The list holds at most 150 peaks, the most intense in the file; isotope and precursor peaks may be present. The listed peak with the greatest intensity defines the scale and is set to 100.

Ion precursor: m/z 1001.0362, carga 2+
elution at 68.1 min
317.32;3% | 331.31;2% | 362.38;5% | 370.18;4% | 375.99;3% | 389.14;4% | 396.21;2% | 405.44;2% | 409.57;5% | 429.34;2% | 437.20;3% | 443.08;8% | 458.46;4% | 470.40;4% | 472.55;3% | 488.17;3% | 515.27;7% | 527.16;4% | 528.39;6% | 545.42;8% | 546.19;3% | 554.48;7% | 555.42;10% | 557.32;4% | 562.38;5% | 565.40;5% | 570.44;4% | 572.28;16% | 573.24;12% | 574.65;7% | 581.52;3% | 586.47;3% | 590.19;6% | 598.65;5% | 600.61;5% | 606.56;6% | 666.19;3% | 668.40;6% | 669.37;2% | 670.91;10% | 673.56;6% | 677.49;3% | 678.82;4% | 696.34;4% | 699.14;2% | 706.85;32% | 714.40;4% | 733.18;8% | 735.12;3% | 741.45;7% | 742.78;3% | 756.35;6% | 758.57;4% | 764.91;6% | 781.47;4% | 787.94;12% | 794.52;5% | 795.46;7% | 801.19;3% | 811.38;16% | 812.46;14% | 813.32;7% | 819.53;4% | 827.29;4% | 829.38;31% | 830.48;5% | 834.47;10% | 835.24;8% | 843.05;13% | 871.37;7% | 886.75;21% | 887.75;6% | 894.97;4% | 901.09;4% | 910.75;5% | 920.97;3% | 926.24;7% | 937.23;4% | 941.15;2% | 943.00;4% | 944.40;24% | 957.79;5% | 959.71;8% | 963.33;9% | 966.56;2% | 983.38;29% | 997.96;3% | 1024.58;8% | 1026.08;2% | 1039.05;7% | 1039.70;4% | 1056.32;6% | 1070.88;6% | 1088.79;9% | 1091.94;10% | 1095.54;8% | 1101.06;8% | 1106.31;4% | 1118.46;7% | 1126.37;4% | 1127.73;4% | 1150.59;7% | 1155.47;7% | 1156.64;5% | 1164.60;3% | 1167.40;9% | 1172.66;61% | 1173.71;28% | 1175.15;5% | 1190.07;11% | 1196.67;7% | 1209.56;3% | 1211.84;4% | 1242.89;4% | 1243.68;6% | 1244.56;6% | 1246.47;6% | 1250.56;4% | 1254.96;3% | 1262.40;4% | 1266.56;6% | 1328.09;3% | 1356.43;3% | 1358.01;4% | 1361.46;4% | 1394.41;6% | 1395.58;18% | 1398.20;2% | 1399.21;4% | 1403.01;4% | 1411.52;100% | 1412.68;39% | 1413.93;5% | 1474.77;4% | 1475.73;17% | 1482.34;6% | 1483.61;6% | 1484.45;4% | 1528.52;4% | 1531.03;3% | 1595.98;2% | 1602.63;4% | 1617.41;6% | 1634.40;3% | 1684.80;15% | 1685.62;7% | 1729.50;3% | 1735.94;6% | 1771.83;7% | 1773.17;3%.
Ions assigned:
y14: 1411.52
y11: 1172.66
y14 isotope: 1412.68
y14²⁺: 706.85
b9: 829.38
y11 isotope: 1173.71
y9-H2O or y19²⁺: 944.40
b18²⁺: 886.75
b6-H2O: 572.28
b9-H2O: 811.38
b17: 1684.80
b17²⁺: 843.05
y8: 834.47
b12: 1167.40
b18: 1771.83
b12-NH3: 1150.59
b17 isotope: 1685.62
b6: 590.19
y12: 1243.68
b13: 1266.56
b9 isotope: 830.48
b15: 1474.77
y5: 527.16
b4-NH3: 389.14
ID: NSFGLAPAAPLQVHAPLSPN (prob. 99%)
Elemental formula: C91H141N25O26 | Intensity explained: 41% | Bonds covered: 8 of 19 | Stretches of unproven order: N1-A6, P7-A8, P10-Q12, H14-A15, P16-L17, P19-N20

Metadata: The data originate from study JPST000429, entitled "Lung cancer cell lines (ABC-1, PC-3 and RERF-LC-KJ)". The sample is from Homo sapiens. Conditions of this sample: strain: RERF-LC-KJ; material: cells; health: lung adenocarcinoma. The protein sample was treated with trypsin for digestion. Instrument used: LTQ Orbitrap. Fragmentation used: CID. Expect fragment mass errors of up to 0.5 m/z.